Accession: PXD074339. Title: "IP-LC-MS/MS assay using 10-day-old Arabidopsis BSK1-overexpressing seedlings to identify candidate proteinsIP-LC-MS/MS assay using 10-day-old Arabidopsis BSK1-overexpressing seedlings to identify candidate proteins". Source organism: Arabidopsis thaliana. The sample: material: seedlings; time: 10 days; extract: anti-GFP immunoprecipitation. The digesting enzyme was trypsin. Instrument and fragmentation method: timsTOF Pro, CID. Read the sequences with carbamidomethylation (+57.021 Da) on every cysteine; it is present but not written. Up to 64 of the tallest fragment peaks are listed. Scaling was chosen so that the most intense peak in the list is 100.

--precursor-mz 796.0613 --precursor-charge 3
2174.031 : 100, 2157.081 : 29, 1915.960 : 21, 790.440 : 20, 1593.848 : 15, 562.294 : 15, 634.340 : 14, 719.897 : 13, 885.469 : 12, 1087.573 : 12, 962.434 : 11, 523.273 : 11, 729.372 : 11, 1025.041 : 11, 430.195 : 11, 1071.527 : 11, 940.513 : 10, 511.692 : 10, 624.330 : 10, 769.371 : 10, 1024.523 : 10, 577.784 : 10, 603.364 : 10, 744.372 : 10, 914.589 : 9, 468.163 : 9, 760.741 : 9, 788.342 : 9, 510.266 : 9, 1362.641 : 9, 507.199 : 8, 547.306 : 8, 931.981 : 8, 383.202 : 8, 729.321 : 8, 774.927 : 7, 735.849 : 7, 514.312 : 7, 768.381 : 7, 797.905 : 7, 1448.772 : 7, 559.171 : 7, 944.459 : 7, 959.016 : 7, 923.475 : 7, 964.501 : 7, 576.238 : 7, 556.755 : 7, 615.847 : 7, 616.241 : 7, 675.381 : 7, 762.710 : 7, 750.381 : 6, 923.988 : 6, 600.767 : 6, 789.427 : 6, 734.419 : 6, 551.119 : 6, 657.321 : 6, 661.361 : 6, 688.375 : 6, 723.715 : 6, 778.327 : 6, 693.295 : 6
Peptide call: LVEEADYQSTAELFGVKTEEK
Posterior probability: 0.90
Modified residues: none | Mass error: +1.4 ppm | Explained intensity: 27% | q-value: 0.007 | Measured neutral mass: 2385.162 Da | Stretches of unproven order: L1-V2, A5-D6, Y7-Q8, S9-F14, G15-V16, K17-K21
Marked peaks:
2174.031 : 100 y19, 2157.081 : 29 none, 1915.960 : 21 y17, 790.440 : 20 y7, 1593.848 : 15 none, 562.294 : 15 none, 634.340 : 14 y5, 719.897 : 13 y13(2+), 885.469 : 12 none, 1087.573 : 12 none, 962.434 : 11 none, 523.273 : 11 none, 729.372 : 11 none, 1025.041 : 11 none, 430.195 : 11 none, 1071.527 : 11 none, 940.513 : 10 none, 511.692 : 10 none, 624.330 : 10 none, 769.371 : 10 none, 1024.523 : 10 none, 577.784 : 10 none, 603.364 : 10 none, 744.372 : 10 none, 914.589 : 9 none, 468.163 : 9 none, 760.741 : 9 none, 788.342 : 9 none, 510.266 : 9 none, 1362.641 : 9 none, 507.199 : 8 none, 547.306 : 8 none, 931.981 : 8 b17-H2O(2+), 383.202 : 8 none, 729.321 : 8 none, 774.927 : 7 none, 735.849 : 7 none, 514.312 : 7 none, 768.381 : 7 none, 797.905 : 7 none, 1448.772 : 7 none, 559.171 : 7 none, 944.459 : 7 none, 959.016 : 7 none, 923.475 : 7 none, 964.501 : 7 none, 576.238 : 7 none, 556.755 : 7 none, 615.847 : 7 none, 616.241 : 7 none, 675.381 : 7 none, 762.710 : 7 none, 750.381 : 6 none, 923.988 : 6 none, 600.767 : 6 none, 789.427 : 6 none, 734.419 : 6 none, 551.119 : 6 none, 657.321 : 6 b6, 661.361 : 6 none, 688.375 : 6 none, 723.715 : 6 none, 778.327 : 6 none, 693.295 : 6 none